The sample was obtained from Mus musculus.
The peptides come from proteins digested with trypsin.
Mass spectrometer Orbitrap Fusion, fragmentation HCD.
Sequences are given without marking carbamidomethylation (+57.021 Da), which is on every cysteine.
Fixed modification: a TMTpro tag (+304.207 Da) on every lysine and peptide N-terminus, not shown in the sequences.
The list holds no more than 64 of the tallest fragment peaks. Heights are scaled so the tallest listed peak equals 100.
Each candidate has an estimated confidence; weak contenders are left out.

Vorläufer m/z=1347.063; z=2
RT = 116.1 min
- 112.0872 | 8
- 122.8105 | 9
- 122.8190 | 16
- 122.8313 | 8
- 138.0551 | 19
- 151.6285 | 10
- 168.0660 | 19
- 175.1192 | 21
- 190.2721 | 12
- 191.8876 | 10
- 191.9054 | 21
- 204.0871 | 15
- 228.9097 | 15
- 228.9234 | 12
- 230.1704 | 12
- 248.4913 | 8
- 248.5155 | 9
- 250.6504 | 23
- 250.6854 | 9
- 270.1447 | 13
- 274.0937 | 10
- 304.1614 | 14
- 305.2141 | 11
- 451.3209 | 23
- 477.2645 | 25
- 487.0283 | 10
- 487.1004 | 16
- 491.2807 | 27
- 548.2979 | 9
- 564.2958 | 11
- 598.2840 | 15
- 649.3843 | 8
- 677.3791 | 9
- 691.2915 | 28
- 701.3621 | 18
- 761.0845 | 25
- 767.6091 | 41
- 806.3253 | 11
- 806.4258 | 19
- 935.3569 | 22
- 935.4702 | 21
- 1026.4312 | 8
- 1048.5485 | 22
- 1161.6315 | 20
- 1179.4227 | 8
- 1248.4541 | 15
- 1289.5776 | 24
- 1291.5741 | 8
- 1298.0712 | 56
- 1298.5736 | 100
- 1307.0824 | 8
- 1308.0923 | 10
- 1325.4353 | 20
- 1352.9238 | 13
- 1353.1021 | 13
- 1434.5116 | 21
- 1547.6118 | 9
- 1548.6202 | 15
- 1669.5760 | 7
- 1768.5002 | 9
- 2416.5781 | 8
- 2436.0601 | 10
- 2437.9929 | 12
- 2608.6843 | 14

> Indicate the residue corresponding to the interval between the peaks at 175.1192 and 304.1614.
The observed gap, 129.0422, agrees with the residue mass of glutamate (E), 129.0426.

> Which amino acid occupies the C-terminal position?
Arginine, i.e. R.

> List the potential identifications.
GDSIEEILADS[+79.9663]EDEDEEEER
Match confidence: near certain, 99%

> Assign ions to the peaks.
175.12 -> y1, 304.16 -> y2, 691.29 -> y5, 806.33 -> y6, 935.36 -> y7, 1179.42 -> y9, 477.26 -> b2, 564.30 -> b3, 677.38 -> b4, 806.43 -> b5, 935.47 -> b6, 1048.55 -> b7, 1161.63 -> b8, 1248.45 -> y10-H3PO4, 1434.51 -> y12-H3PO4, 1547.61 -> y13-H3PO4, 649.38 -> a4, 1298.07 -> prec-H3PO4^2, 112.09 -> imm. R-NH3, 305.21 -> cleaved tag, 1298.57 -> prec-H3PO4^2+i, 1548.62 -> y13-H3PO4+i